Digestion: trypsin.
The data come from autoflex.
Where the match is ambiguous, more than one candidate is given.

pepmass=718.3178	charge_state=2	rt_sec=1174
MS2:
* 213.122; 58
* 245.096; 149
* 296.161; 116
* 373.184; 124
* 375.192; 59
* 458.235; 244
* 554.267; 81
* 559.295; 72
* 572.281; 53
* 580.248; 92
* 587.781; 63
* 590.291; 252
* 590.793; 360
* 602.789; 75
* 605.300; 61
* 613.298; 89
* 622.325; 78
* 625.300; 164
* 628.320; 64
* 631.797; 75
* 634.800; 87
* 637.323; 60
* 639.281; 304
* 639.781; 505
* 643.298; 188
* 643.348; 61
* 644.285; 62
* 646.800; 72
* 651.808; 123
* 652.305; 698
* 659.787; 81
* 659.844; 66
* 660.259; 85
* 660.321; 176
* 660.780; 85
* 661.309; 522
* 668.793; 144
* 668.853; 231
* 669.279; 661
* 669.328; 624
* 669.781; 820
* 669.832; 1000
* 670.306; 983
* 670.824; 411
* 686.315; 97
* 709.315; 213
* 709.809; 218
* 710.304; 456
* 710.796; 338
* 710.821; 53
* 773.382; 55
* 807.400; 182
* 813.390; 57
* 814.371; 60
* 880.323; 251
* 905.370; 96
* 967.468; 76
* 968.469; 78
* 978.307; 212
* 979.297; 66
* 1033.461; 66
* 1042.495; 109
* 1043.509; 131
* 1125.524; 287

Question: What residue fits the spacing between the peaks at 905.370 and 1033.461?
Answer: The step is 128.091; lysine (K) has residue mass 128.095 and matches it.

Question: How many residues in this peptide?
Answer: 13 residues in total.

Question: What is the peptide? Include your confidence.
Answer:
* GTPM(+15.99)KPNTQAT(+79.97)PP (95%)

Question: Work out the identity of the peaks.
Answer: 213.122: y2+; 296.161: y3-H3PO4+; 590.291: y11-H3PO4++; 590.793: y11-H3PO4++ iso1; 639.281: y11++; 660.780: b12++; 669.328: precursor-H3PO4++; 669.832: precursor-H3PO4++ iso1; 686.315: precursor-CH4SO++; 709.315: precursor-H2O++; 709.809: precursor-NH3++; 807.400: y8-H3PO4+; 905.370: y8+; 1033.461: y9+; 1042.495: b10+; 1125.524: b11-H3PO4+

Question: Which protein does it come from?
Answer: Intercellular adhesion molecule 1 (ICAM1, P05362), residues 520 to 532.

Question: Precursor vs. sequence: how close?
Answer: The calculated value is m/z 718.3180, and the resulting error is -0.3 ppm.